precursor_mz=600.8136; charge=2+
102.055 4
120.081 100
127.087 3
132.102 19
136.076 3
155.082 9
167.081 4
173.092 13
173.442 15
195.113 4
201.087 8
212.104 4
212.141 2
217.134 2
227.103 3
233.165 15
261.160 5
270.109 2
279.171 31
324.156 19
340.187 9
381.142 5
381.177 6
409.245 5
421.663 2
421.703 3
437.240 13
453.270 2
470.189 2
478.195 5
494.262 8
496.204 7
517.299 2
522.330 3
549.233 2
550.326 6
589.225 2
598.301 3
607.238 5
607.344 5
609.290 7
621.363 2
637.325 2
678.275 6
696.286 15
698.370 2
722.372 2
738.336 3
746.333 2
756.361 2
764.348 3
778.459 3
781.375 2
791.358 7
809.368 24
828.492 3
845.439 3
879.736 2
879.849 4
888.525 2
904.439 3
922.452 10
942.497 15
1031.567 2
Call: AEDGPPELLFI, 0.99
Modified residues: none; Calculated monoisotopic mass: 1199.6074 Da; Share of listed intensity explained: 68%; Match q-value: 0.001; Neutral mass: 1199.613 Da
Peak identities: 102.06 -> E immonium, 120.08 -> F immonium, 127.09 -> internal GP-CO, 132.10 -> y1, 155.08 -> internal GP, 173.09 -> a2, 195.11 -> internal PP, 201.09 -> b2, 227.10 -> internal PE, 261.16 -> y2-H2O, 270.11 -> internal DGP, 279.17 -> y2, 324.16 -> internal PPE, 340.19 -> internal PEL, 381.18 -> internal GPPE, 437.24 -> internal PPEL, 453.27 -> internal PELL, 470.19 -> b5, 549.23 -> b6-H2O, 550.33 -> internal PPELL, 678.28 -> b7-H2O, 696.29 -> b7, 781.38 -> a8, 791.36 -> b8-H2O, 809.37 -> b8, 828.49 -> y7, 904.44 -> b9-H2O, 922.45 -> b9

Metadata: This sample is of Homo sapiens origin. Digestion enzyme: none used. Which instrument? Orbitrap Fusion.